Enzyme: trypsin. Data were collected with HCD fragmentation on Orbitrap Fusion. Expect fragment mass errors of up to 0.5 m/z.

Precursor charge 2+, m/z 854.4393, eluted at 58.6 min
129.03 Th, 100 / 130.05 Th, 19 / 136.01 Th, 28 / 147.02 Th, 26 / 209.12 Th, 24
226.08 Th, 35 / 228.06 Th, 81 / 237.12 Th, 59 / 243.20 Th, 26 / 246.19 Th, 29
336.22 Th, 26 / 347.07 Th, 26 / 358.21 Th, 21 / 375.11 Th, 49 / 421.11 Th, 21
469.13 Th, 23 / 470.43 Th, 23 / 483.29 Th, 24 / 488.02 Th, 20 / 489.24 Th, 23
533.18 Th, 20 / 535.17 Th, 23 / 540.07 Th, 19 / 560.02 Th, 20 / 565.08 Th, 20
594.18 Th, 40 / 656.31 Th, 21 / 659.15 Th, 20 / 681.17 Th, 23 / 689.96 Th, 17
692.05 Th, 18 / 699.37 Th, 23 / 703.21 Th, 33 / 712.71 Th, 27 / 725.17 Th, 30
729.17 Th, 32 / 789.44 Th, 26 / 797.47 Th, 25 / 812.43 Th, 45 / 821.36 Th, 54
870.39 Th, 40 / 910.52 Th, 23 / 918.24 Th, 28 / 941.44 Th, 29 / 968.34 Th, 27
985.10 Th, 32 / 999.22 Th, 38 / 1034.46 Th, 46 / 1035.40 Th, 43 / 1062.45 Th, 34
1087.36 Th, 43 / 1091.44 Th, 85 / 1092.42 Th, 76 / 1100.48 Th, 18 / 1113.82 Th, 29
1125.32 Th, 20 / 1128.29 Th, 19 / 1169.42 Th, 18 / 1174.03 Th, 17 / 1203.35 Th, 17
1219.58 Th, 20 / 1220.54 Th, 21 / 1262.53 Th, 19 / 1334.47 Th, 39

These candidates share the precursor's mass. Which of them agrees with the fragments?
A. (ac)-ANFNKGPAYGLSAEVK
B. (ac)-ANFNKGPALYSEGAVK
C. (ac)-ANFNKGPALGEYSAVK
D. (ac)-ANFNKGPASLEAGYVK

Answer: A
Ion types: b and y; matched: 14 for A, 12 for B, 10 for C and 10 for D.

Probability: 0.99
Peak labels: 129.03 y_1-H2O; 136.01 imm Y; 147.02 y_1; 228.06 b_2; 246.19 y_2; 347.07 a_3; 358.21 y_3-NH3 or b_3-NH3; 375.11 y_3 or b_3; 469.13 y_9^2; 489.24 b_4; 533.18 y_5; 656.31 b_6-H2O; 703.21 y_7; 1034.46 y_10; 1062.45 b_10; 1091.44 y_11; 1219.58 y_12; 1262.53 b_12